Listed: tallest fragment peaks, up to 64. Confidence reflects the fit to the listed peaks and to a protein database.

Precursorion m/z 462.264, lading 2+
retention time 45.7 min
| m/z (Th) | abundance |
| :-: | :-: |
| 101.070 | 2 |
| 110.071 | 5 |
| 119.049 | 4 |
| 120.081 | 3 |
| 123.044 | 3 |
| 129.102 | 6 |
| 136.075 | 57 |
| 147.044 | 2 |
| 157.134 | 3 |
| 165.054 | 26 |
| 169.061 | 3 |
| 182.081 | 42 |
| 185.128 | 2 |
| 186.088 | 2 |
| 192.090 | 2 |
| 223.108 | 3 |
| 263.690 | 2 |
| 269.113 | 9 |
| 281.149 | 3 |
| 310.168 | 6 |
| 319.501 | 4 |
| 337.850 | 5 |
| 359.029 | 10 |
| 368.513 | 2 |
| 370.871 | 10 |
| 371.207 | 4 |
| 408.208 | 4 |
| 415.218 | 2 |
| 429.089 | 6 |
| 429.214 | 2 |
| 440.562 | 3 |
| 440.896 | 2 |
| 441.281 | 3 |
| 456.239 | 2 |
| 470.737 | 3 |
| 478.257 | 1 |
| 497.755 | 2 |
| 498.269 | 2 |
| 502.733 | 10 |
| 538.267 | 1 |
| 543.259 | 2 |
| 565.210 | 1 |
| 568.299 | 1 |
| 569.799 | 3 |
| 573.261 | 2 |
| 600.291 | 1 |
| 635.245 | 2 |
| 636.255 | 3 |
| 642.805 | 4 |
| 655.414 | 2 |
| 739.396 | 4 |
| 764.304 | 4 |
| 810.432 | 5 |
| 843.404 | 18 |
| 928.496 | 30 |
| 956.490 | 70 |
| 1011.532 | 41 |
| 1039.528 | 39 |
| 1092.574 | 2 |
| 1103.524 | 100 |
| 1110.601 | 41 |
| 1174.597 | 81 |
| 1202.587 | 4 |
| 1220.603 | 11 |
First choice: LAKQITSY
ID confidence: very likely, 95%
Modifications: none
Formula: C42H70N10O13
Calculated mass: 922.5124 Da
Intensity explained: 18%
Bonds covered: 5 of 7
Source protein: T-complex protein 1 subunit theta (CCT8, P50990)
Residues: 419-426
Measured neutral mass: 922.513 Da
Stretches of unproven order: K3-Q4, I5-T6
Fragment ions:
y1 +Y: 182.081
y2 +S: 269.113
y6: 739.396
y7 +A: 810.432
b2 +LA: 185.128
b4 +KQ: 441.281
b6 +IT: 655.414
a2: 157.134
imm Q: 101.070
imm Y: 136.075

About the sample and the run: The sample material stems from Homo sapiens. Conditions of this sample: extract: MHC class I immunoprecipitated peptides. The workflow contained no protease digestion step. Analysis was carried out on orbitrap.